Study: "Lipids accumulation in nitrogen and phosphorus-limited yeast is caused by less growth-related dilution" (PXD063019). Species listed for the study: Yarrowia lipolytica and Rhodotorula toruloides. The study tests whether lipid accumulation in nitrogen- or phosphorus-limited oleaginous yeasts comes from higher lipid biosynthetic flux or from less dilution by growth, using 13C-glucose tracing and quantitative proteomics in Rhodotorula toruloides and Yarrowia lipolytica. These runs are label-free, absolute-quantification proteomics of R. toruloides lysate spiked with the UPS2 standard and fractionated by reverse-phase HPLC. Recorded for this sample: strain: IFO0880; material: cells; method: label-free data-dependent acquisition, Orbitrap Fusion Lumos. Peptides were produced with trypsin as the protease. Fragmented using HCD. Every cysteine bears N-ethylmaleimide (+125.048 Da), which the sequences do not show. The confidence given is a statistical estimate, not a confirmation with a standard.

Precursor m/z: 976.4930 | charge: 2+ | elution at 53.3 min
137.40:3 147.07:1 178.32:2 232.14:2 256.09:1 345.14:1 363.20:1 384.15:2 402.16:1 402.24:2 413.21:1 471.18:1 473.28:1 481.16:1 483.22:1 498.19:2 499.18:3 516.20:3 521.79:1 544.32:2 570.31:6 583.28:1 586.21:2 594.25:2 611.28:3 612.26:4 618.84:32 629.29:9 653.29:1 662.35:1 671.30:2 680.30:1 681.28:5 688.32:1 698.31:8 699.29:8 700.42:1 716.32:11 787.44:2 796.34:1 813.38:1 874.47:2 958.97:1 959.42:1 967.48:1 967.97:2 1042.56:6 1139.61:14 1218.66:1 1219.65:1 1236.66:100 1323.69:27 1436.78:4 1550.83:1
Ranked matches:
1. DTGAGNLSPPPASSGVAAGLGR (99%)
Modified residues: none
Molecular formula: C81H134N26O30
Calculated mass: 1950.9759 Da
Matched intensity: 91%
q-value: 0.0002
Observed mass: 1950.971 Da
Stretches of unproven order: D1-A4, P11-A12, S14-V16, G19-L20, G21-R22
Explained peaks: y2+ at 232.14, b3-H2O+ at 256.09, b4+ at 345.14, internal PPPA at 363.20, b5-H2O+ at 384.15, b5+ at 402.16, y4+ at 402.24, y5+ at 473.28, b6-H2O+ at 498.19, b6-NH3+ at 499.18, b6+ at 516.20, y12++ at 521.79, y6+ at 544.32, y13++ at 570.31, b7-H2O+ at 611.28, b7-NH3+ at 612.26, y14++ at 618.84, b7+ at 629.29, y15++ at 662.35, a8+ at 688.32, b8-H2O+ at 698.31, b8-NH3+ at 699.29, b8+ at 716.32, y9+ at 787.44, b9-NH3+ at 796.34, b9+ at 813.38, y10+ at 874.47, prec-H2O++ at 967.48, prec-NH3++ at 967.97, y12+ at 1042.56, y13+ at 1139.61, y14-H2O+ at 1218.66, y14-H2O+ isotope at 1219.65, y14+ at 1236.66, y15+ at 1323.69, y16+ at 1436.78, y17+ at 1550.83